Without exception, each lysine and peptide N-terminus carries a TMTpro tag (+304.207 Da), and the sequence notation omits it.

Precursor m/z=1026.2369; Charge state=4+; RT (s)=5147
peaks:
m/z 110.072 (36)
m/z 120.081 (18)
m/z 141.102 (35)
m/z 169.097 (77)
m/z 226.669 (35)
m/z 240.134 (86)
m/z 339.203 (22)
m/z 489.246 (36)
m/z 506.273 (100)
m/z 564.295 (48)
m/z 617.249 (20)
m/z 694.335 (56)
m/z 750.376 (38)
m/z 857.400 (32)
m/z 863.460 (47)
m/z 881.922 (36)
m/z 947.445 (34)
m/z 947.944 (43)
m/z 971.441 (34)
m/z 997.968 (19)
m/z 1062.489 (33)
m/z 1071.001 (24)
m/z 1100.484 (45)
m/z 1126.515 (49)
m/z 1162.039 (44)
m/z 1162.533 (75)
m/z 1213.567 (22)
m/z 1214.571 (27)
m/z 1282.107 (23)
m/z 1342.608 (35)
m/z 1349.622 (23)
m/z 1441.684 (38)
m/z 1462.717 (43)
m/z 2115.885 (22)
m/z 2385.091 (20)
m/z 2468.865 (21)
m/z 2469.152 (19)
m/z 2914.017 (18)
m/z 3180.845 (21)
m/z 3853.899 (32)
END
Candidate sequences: {"GSDWLGDQDAIHYMTEQAPAAVVELENYGMPFSR": "99%"}
Modifications: only the fixed ones
Molecular formula: C175[13C]7H270N44[15N]2O58S2
Theoretical neutral mass: 4100.9209 Da
Precursor mass error: -0.6 ppm
Intensity explained: 83%
Bond coverage: 19 of 33
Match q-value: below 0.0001
From protein: Succinate dehydrogenase [ubiquinone] flavoprotein subunit, mitochondrial (SDHA, P31040)
Position in protein: 129-162
Stretches of unproven order: G1-D3, G6-A10, H12-Y13, P19-V22, G29-M30, P31-R34
Matched peaks: 110.072 -> imm. H, 120.081 -> imm. F, 141.102 -> int AP-28, 169.097 -> int AP, 240.134 -> int APA, 339.203 -> int PAAV, 489.246 -> y4-17, 506.273 -> y4, 564.295 -> b3, 694.335 -> y6, 750.376 -> b4, 857.400 -> y7, 863.460 -> b5, 881.922 -> b13(2+), 947.445 -> b14(2+), 947.944 -> b14(2+) 13C, 971.441 -> y8, 997.968 -> b15(2+), 1062.489 -> b16(2+), 1100.484 -> y9, 1126.515 -> b17(2+), 1162.039 -> b18(2+), 1162.533 -> b18(2+) 13C, 1213.567 -> y10, 1214.571 -> y10 13C, 1342.608 -> y11, 1349.622 -> b10, 1441.684 -> y12, 1462.717 -> b11

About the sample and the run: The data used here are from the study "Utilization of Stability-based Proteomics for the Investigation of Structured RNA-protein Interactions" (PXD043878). The sample was prepared from Homo sapiens. The sample: strain: LNCaP; material: nuclear lysate. Digestion enzyme: trypsin. Acquisition: HCD on Orbitrap Exploris 480.